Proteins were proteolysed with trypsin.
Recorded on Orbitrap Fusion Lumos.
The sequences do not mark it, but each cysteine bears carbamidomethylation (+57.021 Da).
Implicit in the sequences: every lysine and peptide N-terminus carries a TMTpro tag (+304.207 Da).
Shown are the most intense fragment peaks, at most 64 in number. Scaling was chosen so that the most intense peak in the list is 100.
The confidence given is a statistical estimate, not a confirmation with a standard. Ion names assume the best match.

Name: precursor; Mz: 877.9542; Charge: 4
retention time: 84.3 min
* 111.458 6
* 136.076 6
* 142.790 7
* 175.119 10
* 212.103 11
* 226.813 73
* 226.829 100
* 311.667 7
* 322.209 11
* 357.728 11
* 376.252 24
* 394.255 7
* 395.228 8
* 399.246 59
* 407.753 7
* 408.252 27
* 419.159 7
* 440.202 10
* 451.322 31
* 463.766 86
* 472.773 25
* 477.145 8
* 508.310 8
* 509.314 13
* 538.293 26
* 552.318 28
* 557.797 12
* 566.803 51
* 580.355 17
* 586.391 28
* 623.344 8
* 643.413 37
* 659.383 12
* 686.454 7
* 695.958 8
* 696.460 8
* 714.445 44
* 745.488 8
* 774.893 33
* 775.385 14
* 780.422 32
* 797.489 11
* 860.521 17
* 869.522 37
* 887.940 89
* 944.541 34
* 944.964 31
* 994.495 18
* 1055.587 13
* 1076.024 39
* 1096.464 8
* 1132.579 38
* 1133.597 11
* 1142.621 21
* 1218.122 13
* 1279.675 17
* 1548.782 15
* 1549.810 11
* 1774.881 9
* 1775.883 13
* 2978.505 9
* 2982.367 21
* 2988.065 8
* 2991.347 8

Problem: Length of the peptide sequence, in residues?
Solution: Its length is 32 residues.

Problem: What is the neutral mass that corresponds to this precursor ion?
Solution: Using (m/z − 1.00728) × 4, the mass is 3507.788 Da.

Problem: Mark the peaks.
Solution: 887.94: y18²⁺, 714.45: b5, 1076.02: y21²⁺, 643.41: b4, 869.52: y9, 944.54: b7, 774.89: y16²⁺, 944.96: y19²⁺, 586.39: b3, 376.25: b1, 1142.62: y12, 994.50: y20²⁺, 1279.68: y13, 1548.78: y16, 1775.88: y18 13C, 1055.59: y11, 659.38: y7, 797.49: b6-H2O, 175.12: y1, 1774.88: y18, 686.45: a5, 419.16: int. TEMG, 136.08: Imm-Y

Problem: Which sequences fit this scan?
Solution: APLGATEMGLIYVNPEGPDHSGEPLSAAAAIR (99%)